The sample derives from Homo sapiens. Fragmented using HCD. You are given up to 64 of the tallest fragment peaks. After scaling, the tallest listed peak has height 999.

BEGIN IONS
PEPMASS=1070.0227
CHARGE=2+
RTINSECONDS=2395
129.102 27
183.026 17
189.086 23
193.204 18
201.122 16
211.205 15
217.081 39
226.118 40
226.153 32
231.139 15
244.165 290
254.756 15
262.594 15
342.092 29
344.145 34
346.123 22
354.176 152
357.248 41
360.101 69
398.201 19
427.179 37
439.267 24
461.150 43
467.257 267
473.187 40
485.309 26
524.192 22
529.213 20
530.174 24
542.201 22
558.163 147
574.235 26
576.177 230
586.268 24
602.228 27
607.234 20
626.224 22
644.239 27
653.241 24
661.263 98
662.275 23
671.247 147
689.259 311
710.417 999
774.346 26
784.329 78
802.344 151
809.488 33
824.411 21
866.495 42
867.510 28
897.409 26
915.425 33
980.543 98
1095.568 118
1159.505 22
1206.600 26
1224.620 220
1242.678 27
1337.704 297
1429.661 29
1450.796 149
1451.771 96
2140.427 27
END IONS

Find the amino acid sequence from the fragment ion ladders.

For the precursor at m/z 1070.0227 in charge state 2+, the neutral mass is 2138.031 Da.

y series, reading in from the C-terminus, initial value water plus a proton (19.018):
y2 244.165: +225.147 = tentatively K + P, order unknown
y3 357.248: +113.083 = L/I
y4 485.309: +128.061 = Q
y6 710.417: +225.108 = tentatively P + Q, order unknown
y7 809.488: +99.071 = V
y8 866.495: +57.007 = G
y9 980.543: +114.048 = N
y10 1095.568: +115.025 = D
y11 1224.620: +129.052 = E
y12 1337.704: +113.084 = L/I
y13 1450.796: +113.092 = L/I
What is left from the last y ion to MH+: 688.24 = a gap that this step does not resolve

b series, read from the N-terminus, starting from a proton (1.007):
b2 217.081: +216.074 = tentatively D + T, or E + S, order unknown
b3 346.123: +129.042 = E
b4 461.150: +115.027 = D
b5 576.177: +115.027 = D
b6 689.259: +113.082 = L/I
b7 802.344: +113.085 = L/I
b8 915.425: +113.081 = L/I
b10 1159.505: +244.080 = tentatively D + E, or M(+15.99) + P, order unknown

Sequence with mass gaps: {216.074}EDDLLLEDNGV{225.108}QL{225.147}. Leu and Ile weigh the same, so both are written L.

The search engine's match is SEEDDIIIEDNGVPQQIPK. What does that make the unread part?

216.074 = SE (calculated 216.075)
225.108 = PQ (calculated 225.111)
225.147 = PK (calculated 225.148)
Whole peptide: calculated 2138.038 Da, measured 2138.031.

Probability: 0.99
Ion assignments: y1-H2O = 129.102; a2 = 189.086; b2 = 217.081; internal PQ = 226.118; y2-H2O = 226.153; y2 = 244.165; internal EDD-H2O = 342.092; internal DDI = 344.145; b3 = 346.123; internal PQQ = 354.176; y3 = 357.248; internal EDD = 360.101; b4 = 461.150; internal PQQI = 467.257; internal EDDI = 473.187; y4 = 485.309; b5-H2O = 558.163; b5 = 576.177; a6 = 661.263; b6-H2O = 671.247; b6 = 689.259; y6 = 710.417; a7 = 774.346; b7-H2O = 784.329; b7 = 802.344; y7 = 809.488; y8 = 866.495; b8-H2O = 897.409; b8 = 915.425; y9 = 980.543; y10 = 1095.568; b10 = 1159.505; y11-H2O = 1206.600; y11 = 1224.620; y12 = 1337.704; y13 = 1450.796